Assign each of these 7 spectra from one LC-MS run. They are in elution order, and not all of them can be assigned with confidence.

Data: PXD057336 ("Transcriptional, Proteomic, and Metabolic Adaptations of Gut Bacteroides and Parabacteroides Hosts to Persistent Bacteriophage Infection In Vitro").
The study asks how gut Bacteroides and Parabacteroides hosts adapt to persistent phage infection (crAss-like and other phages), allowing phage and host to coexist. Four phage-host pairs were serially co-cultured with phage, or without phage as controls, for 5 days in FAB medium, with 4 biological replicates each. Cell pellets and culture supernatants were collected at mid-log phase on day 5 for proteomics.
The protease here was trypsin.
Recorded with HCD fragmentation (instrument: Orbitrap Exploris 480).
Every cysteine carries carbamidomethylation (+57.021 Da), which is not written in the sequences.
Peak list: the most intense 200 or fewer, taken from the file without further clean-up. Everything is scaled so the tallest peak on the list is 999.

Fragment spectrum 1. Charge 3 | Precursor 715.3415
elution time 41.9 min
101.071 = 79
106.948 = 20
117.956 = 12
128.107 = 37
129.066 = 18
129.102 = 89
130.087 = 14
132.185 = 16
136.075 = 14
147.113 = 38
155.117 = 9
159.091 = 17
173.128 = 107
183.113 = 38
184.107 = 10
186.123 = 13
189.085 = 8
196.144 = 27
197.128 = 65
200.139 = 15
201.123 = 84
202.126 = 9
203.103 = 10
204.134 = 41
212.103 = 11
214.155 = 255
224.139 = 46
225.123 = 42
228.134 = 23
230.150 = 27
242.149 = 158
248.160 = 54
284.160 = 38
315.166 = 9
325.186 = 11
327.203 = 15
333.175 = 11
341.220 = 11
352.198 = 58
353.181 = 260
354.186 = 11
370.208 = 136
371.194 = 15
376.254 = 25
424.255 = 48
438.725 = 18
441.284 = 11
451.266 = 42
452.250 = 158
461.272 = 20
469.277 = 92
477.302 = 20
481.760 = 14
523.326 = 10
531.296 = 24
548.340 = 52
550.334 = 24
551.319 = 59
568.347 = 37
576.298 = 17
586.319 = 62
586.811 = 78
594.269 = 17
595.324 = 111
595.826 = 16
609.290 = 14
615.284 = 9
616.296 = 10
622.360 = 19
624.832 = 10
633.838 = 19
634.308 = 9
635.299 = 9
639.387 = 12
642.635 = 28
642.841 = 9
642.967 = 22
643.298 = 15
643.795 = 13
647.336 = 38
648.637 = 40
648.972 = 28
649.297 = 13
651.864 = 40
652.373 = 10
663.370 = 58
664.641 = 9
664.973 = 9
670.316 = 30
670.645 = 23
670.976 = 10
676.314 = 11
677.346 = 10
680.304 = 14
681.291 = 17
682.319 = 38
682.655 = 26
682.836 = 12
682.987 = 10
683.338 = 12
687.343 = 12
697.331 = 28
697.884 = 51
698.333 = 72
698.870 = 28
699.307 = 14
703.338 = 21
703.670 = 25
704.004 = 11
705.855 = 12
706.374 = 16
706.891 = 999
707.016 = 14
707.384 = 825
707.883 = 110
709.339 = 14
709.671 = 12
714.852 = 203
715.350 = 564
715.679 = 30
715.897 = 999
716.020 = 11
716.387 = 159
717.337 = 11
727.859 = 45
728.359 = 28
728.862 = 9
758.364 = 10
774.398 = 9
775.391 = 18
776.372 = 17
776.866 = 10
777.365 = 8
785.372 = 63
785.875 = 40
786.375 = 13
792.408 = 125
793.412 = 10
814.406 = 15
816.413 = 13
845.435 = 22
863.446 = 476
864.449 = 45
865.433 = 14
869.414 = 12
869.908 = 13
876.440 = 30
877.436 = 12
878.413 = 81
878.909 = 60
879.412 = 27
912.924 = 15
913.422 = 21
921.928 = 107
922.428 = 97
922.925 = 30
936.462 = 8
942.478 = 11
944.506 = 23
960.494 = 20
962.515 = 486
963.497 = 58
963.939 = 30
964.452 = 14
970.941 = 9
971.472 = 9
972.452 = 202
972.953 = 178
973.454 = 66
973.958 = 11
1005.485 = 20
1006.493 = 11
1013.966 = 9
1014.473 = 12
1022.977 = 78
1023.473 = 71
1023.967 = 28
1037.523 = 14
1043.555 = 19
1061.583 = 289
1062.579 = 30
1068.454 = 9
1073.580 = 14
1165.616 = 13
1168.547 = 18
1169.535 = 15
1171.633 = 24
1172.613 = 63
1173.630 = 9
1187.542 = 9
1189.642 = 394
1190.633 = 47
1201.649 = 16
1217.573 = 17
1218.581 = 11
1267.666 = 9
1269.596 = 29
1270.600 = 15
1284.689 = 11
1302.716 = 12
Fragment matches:
* 101.071 = immonium Q
* 129.102 = y1-H2O
* 130.087 = y1-NH3
* 136.075 = immonium Y
* 147.113 = y1
* 159.091 = immonium W
* 173.128 = a2
* 183.113 = b2-H2O
* 186.123 = y2-H2O
* 201.123 = b2
* 202.126 = b2 13C
* 204.134 = y2
* 284.160 = b3-H2O
* 315.166 = y3-H2O
* 333.175 = y3
* 371.194 = b4-H2O
* 438.725 = y8++
* 461.272 = y4
* 576.298 = y5
* 635.299 = y11++
* 647.336 = y6
* 648.637 = y17+++
* 648.972 = y17+++ 13C
* 676.314 = b12-H2O++
* 682.319 = y18+++
* 682.655 = y18+++ 13C
* 682.987 = y18+++ 13C2
* 709.339 = precursor-H2O+++
* 709.671 = precursor-H2O+++ 13C
* 727.859 = y13++
* 728.359 = y13++ 13C
* 728.862 = y13++ 13C2
* 758.364 = y7-NH3
* 775.391 = y7
* 776.372 = y14-H2O++
* 785.372 = y14++
* 785.875 = y14++ 13C
* 786.375 = y14++ 13C2
* 869.414 = y15-H2O++
* 869.908 = y15-H2O++ 13C
* 876.440 = y8
* 877.436 = y8 13C
* 878.413 = y15++
* 878.909 = y15++ 13C
* 879.412 = y15++ 13C2
* 912.924 = y16-H2O++
* 913.422 = y16-NH3++
* 921.928 = y16++
* 922.428 = y16++ 13C
* 922.925 = y16++ 13C2
* 963.939 = y17-NH3++
* 970.941 = b17++
* 972.452 = y17++
* 972.953 = y17++ 13C
* 973.454 = y17++ 13C2
* 973.958 = y17++ 13C3
* 1005.485 = y9
* 1006.493 = y9 13C
* 1013.966 = y18-H2O++
* 1014.473 = y18-H2O++ 13C
* 1022.977 = y18++
* 1023.473 = y18++ 13C
* 1023.967 = y18++ 13C2
* 1168.547 = y10
* 1269.596 = y11
* 1270.600 = y11 13C
Matches: {"VTTSWDGKTYETQADKEGK": "99%"}

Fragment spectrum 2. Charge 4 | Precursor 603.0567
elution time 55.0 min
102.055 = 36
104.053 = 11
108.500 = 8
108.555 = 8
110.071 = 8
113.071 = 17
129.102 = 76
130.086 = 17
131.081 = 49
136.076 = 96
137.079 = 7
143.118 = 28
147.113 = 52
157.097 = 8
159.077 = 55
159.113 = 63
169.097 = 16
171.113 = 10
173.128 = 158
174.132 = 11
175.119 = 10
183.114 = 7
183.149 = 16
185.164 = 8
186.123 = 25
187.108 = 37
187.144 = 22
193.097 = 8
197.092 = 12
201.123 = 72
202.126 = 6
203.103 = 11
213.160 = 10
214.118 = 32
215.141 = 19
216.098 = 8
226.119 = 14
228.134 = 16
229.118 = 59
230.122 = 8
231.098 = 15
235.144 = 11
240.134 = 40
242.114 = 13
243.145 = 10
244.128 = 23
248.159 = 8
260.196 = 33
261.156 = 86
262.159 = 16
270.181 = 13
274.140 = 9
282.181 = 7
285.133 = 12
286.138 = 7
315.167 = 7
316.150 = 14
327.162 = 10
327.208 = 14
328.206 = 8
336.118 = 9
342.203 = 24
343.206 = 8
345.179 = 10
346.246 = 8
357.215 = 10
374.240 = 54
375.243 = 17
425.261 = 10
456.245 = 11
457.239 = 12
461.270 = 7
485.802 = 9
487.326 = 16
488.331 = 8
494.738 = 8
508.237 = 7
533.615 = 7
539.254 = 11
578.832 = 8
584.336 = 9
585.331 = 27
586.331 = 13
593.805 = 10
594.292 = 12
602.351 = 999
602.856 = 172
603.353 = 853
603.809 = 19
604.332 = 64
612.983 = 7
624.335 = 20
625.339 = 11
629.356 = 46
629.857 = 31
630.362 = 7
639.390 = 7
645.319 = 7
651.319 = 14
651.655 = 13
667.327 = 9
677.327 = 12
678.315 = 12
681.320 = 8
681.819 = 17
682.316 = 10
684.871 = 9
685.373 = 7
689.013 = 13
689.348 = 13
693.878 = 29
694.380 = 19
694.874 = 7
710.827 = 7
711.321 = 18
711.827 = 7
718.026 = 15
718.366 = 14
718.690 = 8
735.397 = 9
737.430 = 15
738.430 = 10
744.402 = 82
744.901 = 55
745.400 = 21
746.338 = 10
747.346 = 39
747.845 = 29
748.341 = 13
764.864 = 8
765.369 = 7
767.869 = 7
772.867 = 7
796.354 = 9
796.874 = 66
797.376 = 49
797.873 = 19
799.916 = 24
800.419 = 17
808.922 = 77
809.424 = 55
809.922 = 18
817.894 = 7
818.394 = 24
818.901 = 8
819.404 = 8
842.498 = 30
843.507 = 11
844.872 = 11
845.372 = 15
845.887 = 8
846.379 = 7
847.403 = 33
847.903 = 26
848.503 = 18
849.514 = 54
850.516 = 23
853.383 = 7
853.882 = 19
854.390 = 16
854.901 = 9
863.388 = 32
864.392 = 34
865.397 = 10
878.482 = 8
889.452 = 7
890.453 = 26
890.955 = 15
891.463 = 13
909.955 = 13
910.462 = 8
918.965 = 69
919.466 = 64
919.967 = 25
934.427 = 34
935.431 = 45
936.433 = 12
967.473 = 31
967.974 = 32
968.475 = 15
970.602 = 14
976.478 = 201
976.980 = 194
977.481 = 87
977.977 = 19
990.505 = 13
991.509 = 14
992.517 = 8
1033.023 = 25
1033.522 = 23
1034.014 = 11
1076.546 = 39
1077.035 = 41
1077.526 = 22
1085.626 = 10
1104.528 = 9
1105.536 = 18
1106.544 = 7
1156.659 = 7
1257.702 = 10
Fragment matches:
* 102.055 = immonium E
* 129.102 = y1-H2O
* 130.086 = y1-NH3
* 131.081 = a2
* 136.076 = immonium Y
* 137.079 = immonium Y 13C
* 147.113 = y1
* 159.077 = b2
* 240.134 = b3-H2O
* 260.196 = y2
* 274.140 = int SVS
* 286.138 = int IDG
* 316.150 = int SID
* 336.118 = int DGY
* 345.179 = b4
* 357.215 = int KVE
* 485.802 = y8++
* 578.832 = y10++
* 612.983 = y16+++
* 629.356 = y11++
* 629.857 = y11++ 13C
* 630.362 = y11++ 13C2
* 651.319 = y17+++
* 651.655 = y17+++ 13C
* 684.871 = y12-H2O++
* 685.373 = y12-H2O++ 13C
* 689.013 = y18+++
* 689.348 = y18+++ 13C
* 693.878 = y12++
* 694.380 = y12++ 13C
* 718.026 = y19+++
* 718.366 = y19+++ 13C
* 735.397 = y13-H2O++
* 744.402 = y13++
* 744.901 = y13++ 13C
* 745.400 = y13++ 13C2
* 799.916 = y14-H2O++
* 800.419 = y14-H2O++ 13C
* 808.922 = y14++
* 809.424 = y14++ 13C
* 809.922 = y14++ 13C2
* 842.498 = y7
* 843.507 = y7 13C
* 890.453 = y15++
* 890.955 = y15++ 13C
* 891.463 = y15++ 13C2
* 909.955 = y16-H2O++
* 910.462 = y16-H2O++ 13C
* 918.965 = y16++
* 919.466 = y16++ 13C
* 919.967 = y16++ 13C2
* 967.473 = y17-H2O++
* 967.974 = y17-H2O++ 13C
* 968.475 = y17-H2O++ 13C2
* 970.602 = y8
* 976.478 = y17++
* 976.980 = y17++ 13C
* 977.481 = y17++ 13C2
* 977.977 = y17++ 13C3
* 1033.023 = y18++
* 1033.522 = y18++ 13C
* 1076.546 = y19++
* 1085.626 = y9
* 1156.659 = y10
* 1257.702 = y11
Matches: {"ASVSIDGYETETADKPKVEEIK": "99%"}
Likely co-fragmented peptide: VNTEMM(+15.99)NTMIYDKAK, charge 3, m/z 602.28; its peaks: b2 214.118, b3 315.167, y3 346.246, y4 461.270, y5 624.335

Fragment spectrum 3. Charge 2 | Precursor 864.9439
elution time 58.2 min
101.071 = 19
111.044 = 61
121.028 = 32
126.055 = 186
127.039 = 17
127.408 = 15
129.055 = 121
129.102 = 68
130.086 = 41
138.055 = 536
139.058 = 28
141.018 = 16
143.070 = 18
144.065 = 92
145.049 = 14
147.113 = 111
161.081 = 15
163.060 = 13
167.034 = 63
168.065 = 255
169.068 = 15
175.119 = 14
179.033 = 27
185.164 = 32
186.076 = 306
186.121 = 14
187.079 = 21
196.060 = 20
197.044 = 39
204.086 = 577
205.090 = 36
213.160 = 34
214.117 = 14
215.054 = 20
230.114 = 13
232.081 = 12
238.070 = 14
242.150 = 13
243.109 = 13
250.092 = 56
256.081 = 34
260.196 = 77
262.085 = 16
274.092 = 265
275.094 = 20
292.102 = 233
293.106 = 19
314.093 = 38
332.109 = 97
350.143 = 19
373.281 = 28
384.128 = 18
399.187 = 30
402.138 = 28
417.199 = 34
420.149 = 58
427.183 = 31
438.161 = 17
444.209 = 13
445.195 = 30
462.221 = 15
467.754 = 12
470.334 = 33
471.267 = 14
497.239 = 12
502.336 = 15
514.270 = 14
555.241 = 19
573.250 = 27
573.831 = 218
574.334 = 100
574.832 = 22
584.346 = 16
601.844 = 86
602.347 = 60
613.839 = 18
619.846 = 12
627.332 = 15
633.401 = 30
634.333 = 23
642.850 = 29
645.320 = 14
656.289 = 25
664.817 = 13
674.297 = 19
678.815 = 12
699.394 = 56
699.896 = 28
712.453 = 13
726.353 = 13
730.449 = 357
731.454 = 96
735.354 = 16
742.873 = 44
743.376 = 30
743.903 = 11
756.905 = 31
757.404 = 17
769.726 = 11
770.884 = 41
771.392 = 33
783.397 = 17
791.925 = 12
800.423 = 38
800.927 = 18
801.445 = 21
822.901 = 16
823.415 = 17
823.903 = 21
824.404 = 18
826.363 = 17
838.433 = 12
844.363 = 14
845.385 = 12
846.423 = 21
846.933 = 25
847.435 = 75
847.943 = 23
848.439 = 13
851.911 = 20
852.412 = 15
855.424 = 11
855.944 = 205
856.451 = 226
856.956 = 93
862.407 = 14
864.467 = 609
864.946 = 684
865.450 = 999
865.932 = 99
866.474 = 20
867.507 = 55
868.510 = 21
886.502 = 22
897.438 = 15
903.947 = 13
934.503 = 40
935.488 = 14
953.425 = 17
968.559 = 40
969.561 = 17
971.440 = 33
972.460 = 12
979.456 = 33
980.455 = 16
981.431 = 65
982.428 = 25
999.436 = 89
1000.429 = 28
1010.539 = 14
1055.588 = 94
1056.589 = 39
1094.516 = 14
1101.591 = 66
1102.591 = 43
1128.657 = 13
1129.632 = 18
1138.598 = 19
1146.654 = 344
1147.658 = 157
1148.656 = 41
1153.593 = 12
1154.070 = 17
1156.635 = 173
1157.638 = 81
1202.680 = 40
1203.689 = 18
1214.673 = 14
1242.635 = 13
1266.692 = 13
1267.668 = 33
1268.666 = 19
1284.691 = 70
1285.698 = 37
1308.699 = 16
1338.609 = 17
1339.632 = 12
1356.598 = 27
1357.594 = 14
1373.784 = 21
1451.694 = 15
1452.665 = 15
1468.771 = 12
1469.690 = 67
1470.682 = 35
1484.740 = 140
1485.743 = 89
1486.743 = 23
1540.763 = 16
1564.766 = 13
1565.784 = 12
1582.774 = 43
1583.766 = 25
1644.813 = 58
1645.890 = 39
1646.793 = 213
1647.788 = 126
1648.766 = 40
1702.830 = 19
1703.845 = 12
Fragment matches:
* 101.071 = immonium Q
* 129.102 = y1-H2O
* 130.086 = y1-NH3
* 147.113 = y1
* 260.196 = y2
* 332.109 = b3
* 373.281 = y3
* 417.199 = a4
* 427.183 = b4-H2O
* 444.209 = int SDLQ
* 445.195 = b4
* 555.241 = b5-H2O
* 573.250 = b5
* 584.346 = int PPYLI
* 633.401 = y5
* 634.333 = y11-NH3++
* 642.850 = y11++
* 656.289 = b6-H2O
* 674.297 = b6
* 699.394 = y12++
* 699.896 = y12++ 13C
* 730.449 = y6
* 731.454 = y6 13C
* 735.354 = b13++
* 756.905 = y13++
* 757.404 = y13++ 13C
* 800.423 = y14++
* 800.927 = y14++ 13C
* 844.363 = b8-H2O
* 855.944 = precursor-H2O++
* 856.451 = precursor-H2O++ 13C
* 856.956 = precursor-H2O++ 13C2
* 864.946 = precursor++
* 865.450 = precursor++ 13C
* 867.507 = y7
* 868.510 = y7 13C
* 968.559 = y8
* 969.561 = y8 13C
* 971.440 = a9
* 981.431 = b9-H2O
* 982.428 = b9-H2O 13C
* 999.436 = b9
* 1055.588 = y9
* 1056.589 = y9 13C
* 1156.635 = y10
* 1157.638 = y10 13C
* 1266.692 = y11-H2O
* 1267.668 = y11-NH3
* 1268.666 = y11-NH3 13C
* 1284.691 = y11
* 1285.698 = y11 13C
* 1356.598 = b12
* 1357.594 = b12 13C
* 1452.665 = b13-NH3
* 1469.690 = b13
* 1470.682 = b13 13C
* 1564.766 = b14-H2O
* 1582.774 = b14
* 1583.766 = b14 13C
Matches: {"ESDLQTSTHPPYLIK": "99%"}

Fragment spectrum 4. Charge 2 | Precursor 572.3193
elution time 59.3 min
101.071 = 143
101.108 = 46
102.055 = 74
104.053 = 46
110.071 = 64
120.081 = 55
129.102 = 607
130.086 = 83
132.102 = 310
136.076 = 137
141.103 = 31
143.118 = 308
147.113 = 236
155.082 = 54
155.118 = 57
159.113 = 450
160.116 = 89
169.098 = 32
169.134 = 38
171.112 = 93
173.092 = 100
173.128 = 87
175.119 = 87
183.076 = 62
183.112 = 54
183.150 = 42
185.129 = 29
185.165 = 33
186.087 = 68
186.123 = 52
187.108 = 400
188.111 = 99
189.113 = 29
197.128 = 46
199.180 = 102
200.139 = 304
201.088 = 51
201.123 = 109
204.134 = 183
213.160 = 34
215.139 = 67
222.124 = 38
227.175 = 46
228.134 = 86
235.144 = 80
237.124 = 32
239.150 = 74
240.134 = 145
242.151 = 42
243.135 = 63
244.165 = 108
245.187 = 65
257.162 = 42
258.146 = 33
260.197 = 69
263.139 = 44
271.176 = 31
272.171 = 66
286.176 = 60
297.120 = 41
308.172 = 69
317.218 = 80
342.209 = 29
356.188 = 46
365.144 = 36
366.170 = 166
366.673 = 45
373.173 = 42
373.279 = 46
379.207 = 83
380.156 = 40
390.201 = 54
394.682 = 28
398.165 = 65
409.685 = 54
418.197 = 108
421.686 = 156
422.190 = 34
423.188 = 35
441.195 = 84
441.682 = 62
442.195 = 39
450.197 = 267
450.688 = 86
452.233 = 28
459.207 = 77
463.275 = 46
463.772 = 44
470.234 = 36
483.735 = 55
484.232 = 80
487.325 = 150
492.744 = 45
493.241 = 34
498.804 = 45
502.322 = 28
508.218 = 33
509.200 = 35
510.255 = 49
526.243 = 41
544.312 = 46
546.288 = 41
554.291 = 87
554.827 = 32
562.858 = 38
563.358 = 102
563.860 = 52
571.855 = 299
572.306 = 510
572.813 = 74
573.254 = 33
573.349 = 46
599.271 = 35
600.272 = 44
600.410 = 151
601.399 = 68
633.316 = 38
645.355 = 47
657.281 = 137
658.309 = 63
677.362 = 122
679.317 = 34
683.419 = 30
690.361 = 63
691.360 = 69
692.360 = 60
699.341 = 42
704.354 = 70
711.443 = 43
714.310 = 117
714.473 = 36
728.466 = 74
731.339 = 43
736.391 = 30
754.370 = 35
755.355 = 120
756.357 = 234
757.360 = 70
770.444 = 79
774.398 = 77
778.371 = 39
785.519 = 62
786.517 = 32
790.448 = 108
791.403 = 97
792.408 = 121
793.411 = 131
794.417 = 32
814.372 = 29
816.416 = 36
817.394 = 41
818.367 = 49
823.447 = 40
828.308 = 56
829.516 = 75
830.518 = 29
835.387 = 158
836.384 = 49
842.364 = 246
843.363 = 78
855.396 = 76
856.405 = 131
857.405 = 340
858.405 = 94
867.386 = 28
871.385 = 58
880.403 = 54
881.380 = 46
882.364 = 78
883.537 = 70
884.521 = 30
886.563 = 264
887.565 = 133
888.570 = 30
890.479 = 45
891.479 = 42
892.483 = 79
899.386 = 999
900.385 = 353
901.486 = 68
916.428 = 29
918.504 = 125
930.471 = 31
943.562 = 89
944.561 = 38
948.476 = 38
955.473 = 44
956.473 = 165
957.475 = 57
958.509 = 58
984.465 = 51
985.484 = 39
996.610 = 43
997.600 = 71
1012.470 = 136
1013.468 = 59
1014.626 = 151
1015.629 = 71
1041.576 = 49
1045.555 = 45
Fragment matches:
* 101.071 = immonium Q
* 101.108 = immonium K
* 102.055 = a1
* 129.102 = y1-H2O
* 130.086 = y1-NH3
* 147.113 = y1
* 173.092 = a2
* 183.076 = b2-H2O
* 186.123 = y2-H2O
* 187.108 = y2-NH3
* 188.111 = y2-NH3 13C
* 189.113 = y2-NH3 13C2
* 201.088 = b2
* 204.134 = y2
* 244.165 = y5++
* 297.120 = b3-H2O
* 317.218 = y3
* 398.165 = b4-H2O
* 463.275 = y9-H2O++
* 463.772 = y9-H2O++ 13C
* 487.325 = y5
* 600.410 = y6
* 711.443 = y7-NH3
* 728.466 = y7
* 829.516 = y8
* 830.518 = y8 13C
* 943.562 = y9
* 944.561 = y9 13C
Matches: {"EANTQLGLLGK": "90%"}
Likely co-fragmented peptide: VAHAM(+15.99)MGQGII, charge 2, m/z 572.29; its peaks: y1 132.102, b2 171.112, y2 245.187, b3 308.172, b4 379.207, b5 526.243, b6 657.281, b7 714.310, b8 842.364, b9 899.386, b10 1012.470

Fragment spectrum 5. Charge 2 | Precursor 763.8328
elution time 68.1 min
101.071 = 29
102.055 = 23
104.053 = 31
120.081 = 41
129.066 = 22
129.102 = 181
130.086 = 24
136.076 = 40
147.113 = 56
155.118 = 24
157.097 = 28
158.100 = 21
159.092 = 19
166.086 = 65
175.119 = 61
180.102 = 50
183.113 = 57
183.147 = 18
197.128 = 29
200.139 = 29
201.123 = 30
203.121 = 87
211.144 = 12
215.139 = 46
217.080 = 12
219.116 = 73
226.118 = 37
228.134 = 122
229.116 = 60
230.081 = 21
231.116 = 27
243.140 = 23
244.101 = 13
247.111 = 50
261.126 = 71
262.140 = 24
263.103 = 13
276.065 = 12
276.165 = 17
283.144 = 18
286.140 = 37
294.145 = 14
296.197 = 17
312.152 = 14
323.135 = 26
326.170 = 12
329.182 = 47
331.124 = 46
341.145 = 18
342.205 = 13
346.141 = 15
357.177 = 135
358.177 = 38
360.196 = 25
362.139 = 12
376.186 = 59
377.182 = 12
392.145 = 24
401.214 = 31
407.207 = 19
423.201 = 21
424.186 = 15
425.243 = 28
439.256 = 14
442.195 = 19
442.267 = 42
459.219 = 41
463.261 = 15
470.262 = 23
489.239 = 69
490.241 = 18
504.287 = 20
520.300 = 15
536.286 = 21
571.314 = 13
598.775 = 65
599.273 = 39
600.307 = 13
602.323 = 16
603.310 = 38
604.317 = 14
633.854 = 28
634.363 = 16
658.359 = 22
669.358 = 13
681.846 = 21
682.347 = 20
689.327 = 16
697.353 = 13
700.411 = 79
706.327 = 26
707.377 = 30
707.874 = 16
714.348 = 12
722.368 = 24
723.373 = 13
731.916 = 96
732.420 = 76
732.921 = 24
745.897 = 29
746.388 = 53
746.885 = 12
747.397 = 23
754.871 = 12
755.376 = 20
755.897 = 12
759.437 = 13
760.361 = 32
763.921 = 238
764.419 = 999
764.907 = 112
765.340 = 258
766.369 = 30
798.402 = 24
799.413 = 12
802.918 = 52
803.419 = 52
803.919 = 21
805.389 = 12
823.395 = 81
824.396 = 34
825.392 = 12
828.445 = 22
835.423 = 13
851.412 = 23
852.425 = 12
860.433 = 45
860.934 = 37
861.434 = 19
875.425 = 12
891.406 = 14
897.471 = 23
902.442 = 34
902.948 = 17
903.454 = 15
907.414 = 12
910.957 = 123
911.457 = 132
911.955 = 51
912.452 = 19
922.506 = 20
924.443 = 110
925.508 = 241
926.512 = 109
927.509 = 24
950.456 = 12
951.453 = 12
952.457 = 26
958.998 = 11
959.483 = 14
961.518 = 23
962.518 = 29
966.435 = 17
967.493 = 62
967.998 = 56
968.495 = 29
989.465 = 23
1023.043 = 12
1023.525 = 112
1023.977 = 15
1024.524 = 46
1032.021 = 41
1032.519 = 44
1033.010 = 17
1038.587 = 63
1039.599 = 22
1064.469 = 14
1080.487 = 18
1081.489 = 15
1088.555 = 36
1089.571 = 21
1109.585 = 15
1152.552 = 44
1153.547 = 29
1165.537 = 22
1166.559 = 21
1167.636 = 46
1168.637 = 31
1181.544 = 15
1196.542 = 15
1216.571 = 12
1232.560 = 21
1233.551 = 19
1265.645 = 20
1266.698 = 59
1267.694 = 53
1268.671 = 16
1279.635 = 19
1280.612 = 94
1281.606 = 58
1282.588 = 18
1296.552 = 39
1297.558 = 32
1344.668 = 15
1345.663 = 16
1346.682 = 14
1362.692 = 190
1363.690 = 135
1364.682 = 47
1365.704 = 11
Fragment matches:
* 102.055 = immonium E
* 104.053 = immonium M
* 159.092 = immonium W
* 175.119 = y1
* 203.121 = a2
* 231.116 = b2
* 276.165 = y2
* 346.141 = b3
* 423.201 = y3
* 536.286 = y4
* 722.368 = y5
* 723.373 = y5 13C
* 851.412 = y6
* 902.442 = y7-CH4SO
* 966.435 = y7
* 1080.487 = y8
* 1081.489 = y8 13C
* 1232.560 = y10-CH4SO
* 1296.552 = y10
* 1297.558 = y10 13C
Matches: {"MVDTNDEWIM(+15.99)TR": "90%"}
Likely co-fragmented peptide: IM(+15.99)VELPGIKEPER, charge 2, m/z 763.92; its peaks: b2 261.126, b3 360.196, y3 401.214, b4 489.239, b5 602.323, y8 925.508, y9 1038.587, y10 1167.636, y11 1266.698

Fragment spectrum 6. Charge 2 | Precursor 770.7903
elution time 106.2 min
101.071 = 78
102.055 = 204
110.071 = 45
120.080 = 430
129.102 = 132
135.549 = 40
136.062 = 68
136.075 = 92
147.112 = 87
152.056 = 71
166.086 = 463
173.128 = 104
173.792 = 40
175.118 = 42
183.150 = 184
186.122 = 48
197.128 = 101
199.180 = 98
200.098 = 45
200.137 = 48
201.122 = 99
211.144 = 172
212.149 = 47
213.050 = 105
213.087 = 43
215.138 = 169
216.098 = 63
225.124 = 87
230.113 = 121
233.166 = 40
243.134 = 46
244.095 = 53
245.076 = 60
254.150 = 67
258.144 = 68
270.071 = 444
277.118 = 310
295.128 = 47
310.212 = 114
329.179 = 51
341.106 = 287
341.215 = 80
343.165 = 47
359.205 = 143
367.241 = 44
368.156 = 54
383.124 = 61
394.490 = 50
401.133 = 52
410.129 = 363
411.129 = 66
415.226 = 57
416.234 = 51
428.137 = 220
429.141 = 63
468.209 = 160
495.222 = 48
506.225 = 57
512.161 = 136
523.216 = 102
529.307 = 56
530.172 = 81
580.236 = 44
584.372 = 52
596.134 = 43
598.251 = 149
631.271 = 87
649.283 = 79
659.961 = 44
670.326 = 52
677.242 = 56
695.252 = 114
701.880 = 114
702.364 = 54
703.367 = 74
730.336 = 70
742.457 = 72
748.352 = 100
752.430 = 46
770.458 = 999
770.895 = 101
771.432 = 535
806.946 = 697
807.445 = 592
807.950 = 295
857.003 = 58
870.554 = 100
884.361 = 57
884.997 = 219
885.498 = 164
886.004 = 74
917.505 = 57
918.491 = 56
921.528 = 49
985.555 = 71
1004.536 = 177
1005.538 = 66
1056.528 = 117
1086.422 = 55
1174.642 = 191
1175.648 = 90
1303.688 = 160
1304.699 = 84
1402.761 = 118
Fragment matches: no ion series assigned
Matches: none found

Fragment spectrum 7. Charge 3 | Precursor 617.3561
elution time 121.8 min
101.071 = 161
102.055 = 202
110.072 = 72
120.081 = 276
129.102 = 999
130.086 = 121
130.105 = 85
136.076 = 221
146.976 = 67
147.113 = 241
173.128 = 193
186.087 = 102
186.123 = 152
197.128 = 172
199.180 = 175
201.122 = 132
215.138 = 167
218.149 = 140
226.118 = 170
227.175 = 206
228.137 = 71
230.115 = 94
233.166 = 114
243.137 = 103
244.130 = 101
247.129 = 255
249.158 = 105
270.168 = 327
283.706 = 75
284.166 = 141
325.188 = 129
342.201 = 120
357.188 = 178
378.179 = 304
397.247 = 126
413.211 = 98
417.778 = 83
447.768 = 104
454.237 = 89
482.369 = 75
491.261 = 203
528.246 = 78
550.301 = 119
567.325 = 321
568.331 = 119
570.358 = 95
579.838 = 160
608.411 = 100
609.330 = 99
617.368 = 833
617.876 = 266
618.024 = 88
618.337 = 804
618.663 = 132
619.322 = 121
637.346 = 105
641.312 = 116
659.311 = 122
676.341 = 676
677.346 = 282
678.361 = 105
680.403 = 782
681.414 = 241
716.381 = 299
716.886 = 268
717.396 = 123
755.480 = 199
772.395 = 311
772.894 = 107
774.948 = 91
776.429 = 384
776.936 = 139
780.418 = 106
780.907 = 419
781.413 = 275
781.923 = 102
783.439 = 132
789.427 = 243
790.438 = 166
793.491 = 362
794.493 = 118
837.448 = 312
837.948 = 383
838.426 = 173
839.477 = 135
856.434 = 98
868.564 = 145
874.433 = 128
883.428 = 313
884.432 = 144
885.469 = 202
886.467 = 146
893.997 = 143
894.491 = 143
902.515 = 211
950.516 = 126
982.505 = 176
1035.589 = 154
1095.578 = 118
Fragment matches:
* 101.071 = immonium Q
* 102.055 = immonium E
* 110.072 = immonium H
* 120.081 = immonium F
* 129.102 = y1-H2O
* 130.086 = y1-NH3
* 130.105 = y1-H2O 13C
* 147.113 = y1
* 413.211 = y3
* 528.246 = y4
* 608.411 = b6
* 678.361 = y11++
* 755.480 = b7
* 776.429 = y13++
* 776.936 = y13++ 13C
* 868.564 = b8
* 883.428 = y7
* 884.432 = y7 13C
* 982.505 = y8
* 1095.578 = y9
Matches: {"LGKPVIFLVNQLDHEK": "99%"}
Likely co-fragmented peptide: NKNPLIILESADKQLLGQICAK, charge 4, m/z 617.35; its peaks: y2 218.149, b3 357.188, y3 378.179, b4 454.237, y4 491.261, b5 567.325, y5 619.322, y6 676.341, b6 680.403, y7 789.427, b7 793.491, y8 902.515